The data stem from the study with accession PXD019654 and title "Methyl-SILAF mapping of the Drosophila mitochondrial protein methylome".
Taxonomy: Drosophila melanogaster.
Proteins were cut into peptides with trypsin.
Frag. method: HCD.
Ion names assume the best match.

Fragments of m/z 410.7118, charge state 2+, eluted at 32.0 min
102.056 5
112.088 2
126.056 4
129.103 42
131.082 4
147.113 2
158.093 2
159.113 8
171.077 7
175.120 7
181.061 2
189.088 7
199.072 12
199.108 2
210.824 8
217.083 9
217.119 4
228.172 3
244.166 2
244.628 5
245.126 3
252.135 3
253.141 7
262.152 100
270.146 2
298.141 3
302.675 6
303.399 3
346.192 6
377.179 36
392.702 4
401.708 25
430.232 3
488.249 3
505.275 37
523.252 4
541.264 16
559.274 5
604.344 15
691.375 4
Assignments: y1 175.120, y2 262.152, y3 377.179, y4 505.275, y4++ 253.141, y5 604.344, y5++ 302.675, y6 691.375, y6++ 346.192, b2 217.083, b5 559.274, y1-NH3 158.093, y2-NH3 245.126, y4-NH3 488.249, y4-NH3++ 244.628, b2-H2O 199.072, b3-H2O 298.141, b5-H2O 541.264, a1 102.056, a2 189.088, prec-H2O++ 401.708, internal-VK 228.172, internal-SVKD 430.232, imm R-NH3 112.088
Sequences that fit:
1) ESVKDSR | 0.99
Precursor error: +0.5 ppm
Share of listed intensity explained: 76%
Bonds covered: 6 of 6
Measured neutral mass: 819.409 Da
Order not fixed by the main ion series: none